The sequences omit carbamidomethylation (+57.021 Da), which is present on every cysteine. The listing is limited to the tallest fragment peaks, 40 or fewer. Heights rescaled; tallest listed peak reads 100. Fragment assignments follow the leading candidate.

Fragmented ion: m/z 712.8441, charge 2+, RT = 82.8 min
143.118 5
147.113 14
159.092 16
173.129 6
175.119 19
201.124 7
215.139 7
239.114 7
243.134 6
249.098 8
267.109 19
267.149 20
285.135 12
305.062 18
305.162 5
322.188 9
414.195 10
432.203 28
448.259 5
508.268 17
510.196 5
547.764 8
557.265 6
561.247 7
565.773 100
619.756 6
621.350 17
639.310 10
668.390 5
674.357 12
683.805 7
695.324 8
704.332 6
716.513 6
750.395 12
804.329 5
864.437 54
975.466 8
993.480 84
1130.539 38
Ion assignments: [(175.119, "y_1 +R"), (322.188, "y_2 +F"), (508.268, "y_3 +W"), (621.350, "y_4 +L"), (750.395, "y_5 +E"), (864.437, "y_6 +N"), (993.480, "y_7 +E"), (1130.539, "y_8 +H"), (565.773, "y_8^2"), (639.310, "y_9^2 +F"), (432.203, "b_3 +FFH"), (561.247, "b_4 +E"), (804.329, "b_6 +NE"), (305.162, "y_2-NH3"), (975.466, "y_7-H2O"), (557.265, "y_8-NH3^2"), (414.195, "b_3-H2O"), (267.149, "a_2"), (704.332, "p-NH3^2"), (215.139, "internal EL-CO"), (239.114, "internal HE-CO"), (243.134, "internal EL"), (249.098, "internal HE-H2O"), (267.109, "internal HE"), (285.135, "internal FH"), (510.196, "internal HENE"), (159.092, "W immonium")]
Ranked matches:
* FFHENELWFR (prob. 99%)
Explained intensity: 83%
Backbone bonds with an ion: 9 of 9
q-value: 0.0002
Protein: Coagulation factor XII (F12, Q80YC5)
Species: Mus musculus
Order not fixed by the main ion series: none

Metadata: Sample species: Mus musculus. 5 µL CSF digested with LysC/trypsin in ammonium bicarbonate with deoxycholate, reduced and alkylated, STAGE-tip C18 desalting; EASY-nLC 1000, 120 min gradient, Q Exactive HF, DDA and DIA; label-free quantification. Conditions of this sample: material: cerebrospinal fluid. The peptides come from proteins digested with trypsin. Mass spectrometer: Q Exactive HF. Fragmentation method: HCD.